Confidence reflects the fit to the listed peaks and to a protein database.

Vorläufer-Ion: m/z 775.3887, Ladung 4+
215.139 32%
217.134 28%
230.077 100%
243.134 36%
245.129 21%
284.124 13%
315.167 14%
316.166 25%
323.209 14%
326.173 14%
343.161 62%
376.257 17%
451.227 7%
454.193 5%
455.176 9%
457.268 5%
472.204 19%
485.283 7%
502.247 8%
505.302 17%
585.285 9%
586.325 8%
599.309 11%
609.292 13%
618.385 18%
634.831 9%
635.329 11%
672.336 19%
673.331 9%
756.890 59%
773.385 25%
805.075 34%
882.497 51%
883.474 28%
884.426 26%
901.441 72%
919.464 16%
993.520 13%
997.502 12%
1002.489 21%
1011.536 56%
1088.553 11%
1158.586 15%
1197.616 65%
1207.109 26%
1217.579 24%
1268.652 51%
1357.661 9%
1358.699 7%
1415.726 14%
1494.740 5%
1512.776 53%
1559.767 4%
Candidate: NDIELTPPKGYETQPFAWETYLEKTK
Certainty: 99%
Alternative assignments: none close
Formula: C143H212N32O45
Calculated monoisotopic mass: 3097.5284 Da
Precursor error: -0.9 ppm
Matched intensity: 76%
Bonds covered: 16 of 25
Protein match: Lethal(3)malignant brain tumor-like protein 2 (L3mbtl2, P59178)
Species: Mus musculus
Order not shown by the fragments: N1-D2, P8-E12, T13-Q14, T20-Y21, K24-K26
Explained peaks: 215.139 is int LT; 217.134 is int PF-28; 230.077 is b2; 243.134 is int IE; 245.129 is int PF; 315.167 is a3; 316.166 is int PFA; 323.209 is int PPK; 343.161 is b3; 376.257 is y3; 454.193 is b4-18; 455.176 is b4-17; 457.268 is int IELT; 472.204 is b4; 502.247 is int PFAW; 505.302 is y4; 585.285 is b5; 599.309 is y9^2; 618.385 is y5; 634.831 is y10^2; 635.329 is y10^2 M+1; 672.336 is int PPKGYE; 756.890 is y12^2; 805.075 is y20^3; 882.497 is y7; 919.464 is y23^3; 993.520 is y8-18; 1011.536 is y8; 1158.586 is y19^2; 1197.616 is y9; 1207.109 is y20^2; 1268.652 is y10; 1357.661 is b12; 1415.726 is y11; 1512.776 is y12

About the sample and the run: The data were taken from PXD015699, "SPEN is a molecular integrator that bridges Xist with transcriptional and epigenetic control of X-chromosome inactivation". Organism: Mus musculus. The sample: material: nuclear extract; extract: GFP-trap immunoprecipitate. The enzyme used for digestion was trypsin. Instrument and fragmentation method: Q Exactive HF-X, HCD.